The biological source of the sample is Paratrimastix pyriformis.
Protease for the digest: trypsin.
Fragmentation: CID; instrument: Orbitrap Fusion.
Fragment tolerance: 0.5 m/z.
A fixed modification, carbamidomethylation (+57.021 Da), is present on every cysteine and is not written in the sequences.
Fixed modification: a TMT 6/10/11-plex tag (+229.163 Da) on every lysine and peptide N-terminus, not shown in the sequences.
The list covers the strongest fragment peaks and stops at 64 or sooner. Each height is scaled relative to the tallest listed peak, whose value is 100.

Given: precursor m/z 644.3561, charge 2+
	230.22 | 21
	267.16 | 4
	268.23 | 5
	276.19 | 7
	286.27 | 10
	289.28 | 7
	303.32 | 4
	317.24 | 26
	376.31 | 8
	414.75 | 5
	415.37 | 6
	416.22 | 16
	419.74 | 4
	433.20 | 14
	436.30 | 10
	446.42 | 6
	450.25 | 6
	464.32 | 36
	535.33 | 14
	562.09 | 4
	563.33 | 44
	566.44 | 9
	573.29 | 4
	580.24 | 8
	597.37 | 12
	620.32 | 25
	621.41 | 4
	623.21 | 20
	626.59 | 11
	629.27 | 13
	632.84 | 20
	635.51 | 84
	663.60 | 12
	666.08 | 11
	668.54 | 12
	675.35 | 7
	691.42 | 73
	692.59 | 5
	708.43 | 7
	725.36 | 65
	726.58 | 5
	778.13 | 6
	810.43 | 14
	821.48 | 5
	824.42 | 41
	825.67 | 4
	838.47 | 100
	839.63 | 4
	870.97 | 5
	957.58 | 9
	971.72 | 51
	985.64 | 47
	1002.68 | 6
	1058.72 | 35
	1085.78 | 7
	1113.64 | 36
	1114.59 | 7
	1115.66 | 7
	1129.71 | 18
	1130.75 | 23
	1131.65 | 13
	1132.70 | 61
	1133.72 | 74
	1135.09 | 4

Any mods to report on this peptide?
No modifications to list.

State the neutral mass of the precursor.
With 1.00728 as the proton mass, (m/z − 1.00728) × 2 = 1286.698 Da.

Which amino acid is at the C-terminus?
Arginine, symbol R.

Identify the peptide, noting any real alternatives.
SFVGAFFQR [very high, 99%]

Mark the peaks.
y2-NH3+ (286.27) | a1+ (289.28) | y2+ (303.32) | b1+ (317.24) | y3-NH3+ (433.20) | a2+ (436.30) | b2-H2O+ (446.42) | y3+ (450.25) | b2+ (464.32) | a3+ (535.33) | b3+ (563.33) | y4-NH3+ (580.24) | y4+ (597.37) | b4+ (620.32) | b4+ iso1 (621.41) | parent-H2O++ (635.51) | y5+ (668.54) | b5+ (691.42) | b5+ iso1 (692.59) | y6-NH3+ (708.43) | y6+ (725.36) | b6-NH3+ (821.48) | y7+ (824.42) | b6+ (838.47) | b6+ iso1 (839.63) | a7+ (957.58) | y8+ (971.72) | b7+ (985.64) | b8+ (1113.64) | b8+ iso1 (1114.59)

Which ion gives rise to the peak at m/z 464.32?
Identity of m/z 464.32: b2+ - the first 2 residues (SF), charge 1+.